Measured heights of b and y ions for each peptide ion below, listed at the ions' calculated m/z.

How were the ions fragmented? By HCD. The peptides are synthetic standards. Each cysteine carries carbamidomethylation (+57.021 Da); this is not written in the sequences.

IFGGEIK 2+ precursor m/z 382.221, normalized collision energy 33
- 147.113 ... 0.599 y(1)
- 260.197 ... 0.833 y(2)
- 261.160 ... 0.079 b(2)
- 318.181 ... 0.009 b(3)
- 375.203 ... 0.011 b(4)
- 389.239 ... 0.060 y(3)
- 446.261 ... 0.141 y(4)
- 503.282 ... 1.000 y(5)
- 504.245 ... 0.058 b(5)
- 650.351 ... 0.942 y(6)

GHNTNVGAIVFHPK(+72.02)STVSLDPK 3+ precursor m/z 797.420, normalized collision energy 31
- 147.113 ... 0.163 y(1)
- 155.069 ... 0.060 b(3)++
- 195.088 ... 0.466 b(2)
- 244.166 ... 1.000 y(2)
- 309.131 ... 0.115 b(3)
- 359.193 ... 0.043 y(3)
- 376.178 ... 0.002 b(8)++
- 410.178 ... 0.100 b(4)
- 423.732 ... 0.006 y(8)++
- 432.720 ... 0.003 b(9)++
- 524.221 ... 0.068 b(5)
- 559.309 ... 0.006 y(5)
- 623.290 ... 0.075 b(6)
- 640.846 ... 0.008 y(11)++
- 680.311 ... 0.051 b(7)
- 714.380 ... 0.019 y(12)++
- 751.348 ... 0.041 b(8)
- 772.902 ... 0.022 b(14)++
- 816.418 ... 0.003 b(15)++
- 846.457 ... 0.043 y(8)
- 864.432 ... 0.020 b(9)
- 916.476 ... 0.002 b(17)++
- 963.501 ... 0.029 b(10)
- 991.041 ... 0.015 y(18)++
- 1041.565 ... 0.009 y(19)++
- 1098.587 ... 0.004 y(20)++
- 1143.626 ... 0.050 y(10)
- 1280.684 ... 0.012 y(11)
- 1344.681 ... 0.003 b(13)
- 1427.753 ... 0.008 y(12)
- 1526.821 ... 0.042 y(13)

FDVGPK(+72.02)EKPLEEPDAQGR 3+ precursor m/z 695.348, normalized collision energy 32
- 175.119 ... 0.296 y(1)
- 232.140 ... 0.720 y(2)
- 263.103 ... 0.930 b(2)
- 322.162 ... 0.365 y(6)++
- 360.199 ... 0.094 y(3)
- 362.171 ... 0.142 b(3)
- 431.236 ... 0.188 y(4)
- 546.263 ... 0.030 y(5)
- 620.320 ... 0.164 y(11)++
- 643.316 ... 0.658 y(6)
- 716.361 ... 0.049 b(6)
- 772.358 ... 0.198 y(7)
- 784.899 ... 0.084 y(13)++
- 833.426 ... 0.457 y(14)++
- 845.404 ... 0.016 b(7)
- 861.936 ... 1.000 y(15)++
- 862.923 ... 0.208 b(15)++
- 911.471 ... 0.100 y(16)++
- 968.984 ... 0.229 y(17)++
- 973.499 ... 0.080 b(8)
- 1014.485 ... 0.242 y(9)
- 1111.538 ... 0.575 y(10)
- 1368.675 ... 0.085 y(12)
- 1441.721 ... 0.055 b(12)

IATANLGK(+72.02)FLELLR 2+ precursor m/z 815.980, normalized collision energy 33
- 175.119 ... 0.130 y(1)
- 185.128 ... 0.163 b(2)
- 286.176 ... 0.104 b(3)
- 288.203 ... 0.056 y(2)
- 357.213 ... 0.019 b(4)
- 401.287 ... 0.108 y(3)
- 471.256 ... 0.065 b(5)
- 495.803 ... 0.008 y(7)++
- 530.330 ... 0.113 y(4)
- 580.856 ... 0.005 y(9)++
- 584.340 ... 0.025 b(6)
- 643.414 ... 0.118 y(5)
- 790.482 ... 0.289 y(6)
- 988.546 ... 0.005 b(9)
- 990.598 ... 0.140 y(7)
- 1047.620 ... 1.000 y(8)
- 1160.704 ... 0.338 y(9)
- 1274.747 ... 0.365 y(10)
- 1345.784 ... 0.153 y(11)
- 1446.832 ... 0.122 y(12)
- 1517.869 ... 0.042 y(13)

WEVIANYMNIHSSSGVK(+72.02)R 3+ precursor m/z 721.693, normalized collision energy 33
- 175.119 ... 0.647 y(1)
- 316.129 ... 0.883 b(2)
- 375.235 ... 0.079 y(2)
- 415.198 ... 0.276 b(3)
- 465.244 ... 0.149 y(8)++
- 578.807 ... 0.097 y(10)++
- 644.327 ... 0.199 y(11)++
- 705.389 ... 0.162 y(6)
- 713.362 ... 0.209 b(6)
- 782.880 ... 0.144 y(13)++
- 792.421 ... 0.704 y(7)
- 818.399 ... 0.637 y(14)++
- 874.941 ... 0.395 y(15)++
- 924.475 ... 0.098 y(16)++
- 929.480 ... 1.000 y(8)
- 1042.564 ... 0.303 y(9)
- 1156.607 ... 0.411 y(10)
- 1287.647 ... 0.400 y(11)
- 1564.754 ... 0.135 y(13)
- 1635.791 ... 0.116 y(14)

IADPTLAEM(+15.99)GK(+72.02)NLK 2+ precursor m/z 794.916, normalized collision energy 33
- 147.113 ... 0.271 y(1)
- 185.128 ... 0.198 b(2)
- 260.197 ... 0.058 y(2)
- 300.155 ... 0.275 b(3)
- 374.240 ... 0.171 y(3)
- 498.256 ... 0.135 b(5)
- 546.292 ... 0.036 y(9)++
- 574.356 ... 0.047 y(4)
- 611.340 ... 0.079 b(6)
- 631.377 ... 0.184 y(5)
- 645.342 ... 0.368 y(11)++
- 682.377 ... 0.046 b(7)
- 778.413 ... 0.248 y(6)
- 907.455 ... 0.366 y(7)
- 978.492 ... 1.000 y(8)
- 1091.577 ... 0.426 y(9)
- 1192.624 ... 0.180 y(10)
- 1289.677 ... 0.285 y(11)
- 1404.704 ... 0.115 y(12)
- 1475.741 ... 0.042 y(13)